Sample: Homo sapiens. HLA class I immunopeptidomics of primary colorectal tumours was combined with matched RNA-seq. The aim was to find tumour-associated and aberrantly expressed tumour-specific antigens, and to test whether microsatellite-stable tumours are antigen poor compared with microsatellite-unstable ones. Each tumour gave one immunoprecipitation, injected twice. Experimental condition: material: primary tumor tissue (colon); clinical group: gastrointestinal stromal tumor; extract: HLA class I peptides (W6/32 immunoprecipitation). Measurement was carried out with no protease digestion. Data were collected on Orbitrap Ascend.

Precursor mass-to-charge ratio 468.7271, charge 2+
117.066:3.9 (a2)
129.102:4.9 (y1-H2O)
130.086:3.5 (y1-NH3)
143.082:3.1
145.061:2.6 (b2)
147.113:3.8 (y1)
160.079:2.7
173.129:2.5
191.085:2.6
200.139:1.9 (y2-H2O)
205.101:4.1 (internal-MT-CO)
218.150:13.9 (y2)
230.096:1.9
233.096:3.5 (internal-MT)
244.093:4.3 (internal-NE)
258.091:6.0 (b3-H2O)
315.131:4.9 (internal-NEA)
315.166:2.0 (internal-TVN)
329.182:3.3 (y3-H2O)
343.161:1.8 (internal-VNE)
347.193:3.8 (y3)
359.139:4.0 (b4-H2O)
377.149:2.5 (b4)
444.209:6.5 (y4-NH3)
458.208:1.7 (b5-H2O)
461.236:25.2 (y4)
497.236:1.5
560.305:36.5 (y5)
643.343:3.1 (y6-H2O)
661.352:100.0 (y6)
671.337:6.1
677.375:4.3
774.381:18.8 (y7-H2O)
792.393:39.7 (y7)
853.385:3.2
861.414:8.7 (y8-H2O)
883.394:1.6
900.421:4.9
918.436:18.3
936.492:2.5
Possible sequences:
1) GSMTVNEAK - firm
Calculated monoisotopic mass: 935.4382 Da | Precursor error: +1.5 ppm | Intensity explained: 85% | Source protein: Suppressor of cytokine signaling 2 (SOCS2, O14508) | Protein's organism: Homo sapiens | Measured neutral mass: 935.440 Da | Residues the ladder does not order: G1-S2